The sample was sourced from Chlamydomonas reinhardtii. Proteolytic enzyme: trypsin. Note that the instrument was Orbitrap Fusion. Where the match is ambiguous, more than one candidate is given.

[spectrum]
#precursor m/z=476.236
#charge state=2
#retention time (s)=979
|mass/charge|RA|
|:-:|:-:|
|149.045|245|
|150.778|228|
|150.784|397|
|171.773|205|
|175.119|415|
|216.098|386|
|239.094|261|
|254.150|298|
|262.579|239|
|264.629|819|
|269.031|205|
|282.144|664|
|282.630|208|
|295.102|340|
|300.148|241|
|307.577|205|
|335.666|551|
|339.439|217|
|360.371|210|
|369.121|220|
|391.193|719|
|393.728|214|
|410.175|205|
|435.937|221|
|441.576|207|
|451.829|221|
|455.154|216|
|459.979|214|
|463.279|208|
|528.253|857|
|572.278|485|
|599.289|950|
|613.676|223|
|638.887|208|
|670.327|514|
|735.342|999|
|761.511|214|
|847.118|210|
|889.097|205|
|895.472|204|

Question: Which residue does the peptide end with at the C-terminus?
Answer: Arginine [R].

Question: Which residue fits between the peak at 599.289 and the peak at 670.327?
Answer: A gap of 71.038 fits alanine (A), residue mass 71.037.

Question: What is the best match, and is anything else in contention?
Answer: (pyro)-QAVAAHSER - 0.99

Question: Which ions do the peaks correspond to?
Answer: [(175.119, "y1+"), (254.150, "a3+"), (264.629, "y4++"), (282.144, "b3+"), (300.148, "y5++"), (335.666, "y6++"), (391.193, "y3+"), (528.253, "y4+"), (599.289, "y5+"), (670.327, "y6+")]

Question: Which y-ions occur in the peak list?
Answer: y1, y3, y4, y5 and y6.

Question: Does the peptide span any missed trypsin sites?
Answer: No.

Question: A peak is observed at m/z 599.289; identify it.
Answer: Ion y5+ is the peak at m/z 599.289: the last 5 residues (AHSER), charge 1+.